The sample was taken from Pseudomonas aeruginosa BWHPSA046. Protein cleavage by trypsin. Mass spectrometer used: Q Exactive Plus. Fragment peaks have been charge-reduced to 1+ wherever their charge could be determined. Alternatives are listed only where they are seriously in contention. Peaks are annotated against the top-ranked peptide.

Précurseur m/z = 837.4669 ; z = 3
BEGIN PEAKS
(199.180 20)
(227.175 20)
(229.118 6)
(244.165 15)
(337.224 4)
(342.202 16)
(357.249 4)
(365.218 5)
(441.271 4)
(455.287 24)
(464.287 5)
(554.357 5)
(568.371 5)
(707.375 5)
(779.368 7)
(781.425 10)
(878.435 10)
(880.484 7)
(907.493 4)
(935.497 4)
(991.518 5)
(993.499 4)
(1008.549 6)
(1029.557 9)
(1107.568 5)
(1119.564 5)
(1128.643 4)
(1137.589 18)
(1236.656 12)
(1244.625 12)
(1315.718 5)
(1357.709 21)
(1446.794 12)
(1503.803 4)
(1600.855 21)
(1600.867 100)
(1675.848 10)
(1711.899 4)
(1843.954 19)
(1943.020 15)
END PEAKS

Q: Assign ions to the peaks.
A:
m/z 244.165: y2
m/z 357.249: y3
m/z 781.425: y7
m/z 880.484: y8
m/z 1008.549: y9
m/z 1137.589: y10
m/z 1236.656: y11
m/z 1446.794: y13
m/z 1503.803: y14
m/z 1600.867: y15
m/z 1843.954: y18
m/z 1943.020: y19
m/z 227.175: b2
m/z 455.287: b4
m/z 568.371: b5
m/z 991.518: y9-NH3
m/z 1711.899: y16-H2O
m/z 199.180: a2
m/z 229.118: internal-LD
m/z 342.202: internal-ILD
m/z 365.218: internal-PGPI
m/z 441.271: internal-LDIV
m/z 464.287: internal-PGPIV

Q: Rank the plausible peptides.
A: LILDIVGGEPGPIVEQVSEAHLPK - 0.98

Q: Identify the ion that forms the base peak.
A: The peak at m/z 1600.867 comes from y15, that is, the last 15 residues (PGPIVEQVSEAHLPK), charge 1+.

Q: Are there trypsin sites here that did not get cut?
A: Zero missed sites.

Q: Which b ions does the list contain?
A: b2, b4 and b5.